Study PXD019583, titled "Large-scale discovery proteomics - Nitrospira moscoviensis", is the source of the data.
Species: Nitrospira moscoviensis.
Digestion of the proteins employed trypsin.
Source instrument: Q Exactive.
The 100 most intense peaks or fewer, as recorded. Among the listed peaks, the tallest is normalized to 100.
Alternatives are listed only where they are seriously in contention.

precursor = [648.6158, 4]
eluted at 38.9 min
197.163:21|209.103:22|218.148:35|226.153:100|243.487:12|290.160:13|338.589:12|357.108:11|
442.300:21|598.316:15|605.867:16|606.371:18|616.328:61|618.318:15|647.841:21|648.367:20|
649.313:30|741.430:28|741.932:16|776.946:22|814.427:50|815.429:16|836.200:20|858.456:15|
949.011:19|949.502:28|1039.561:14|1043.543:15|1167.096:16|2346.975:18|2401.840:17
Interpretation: KLDLPKPAPLHAEAAPKPTPATEAK, 90%
PTMs: none; Calculated monoisotopic mass: 2590.4483 Da; Cleavages seen: 7 of 24; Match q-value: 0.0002; Source protein: TonB protein (NITMOv2_3698, A0A0K2GGK2); Protein's organism: Nitrospira moscoviensis; Observed mass: 2590.434 Da; Residues the ladder does not order: K1-K6, P7-H11, A12-A14, P16-K17, P18-T19, P20-E23, A24-K25
Matched peaks: 209.10 = internal-HA, 218.15 = y2, 226.15 = internal-PK, 598.32 = y6-H2O, 605.87 = b11++, 606.37 = b11++ isotope, 616.33 = y6, 741.43 = b14++, 741.93 = b14++ isotope, 776.95 = b15++, 814.43 = y8, 815.43 = y8 isotope, 949.01 = y19++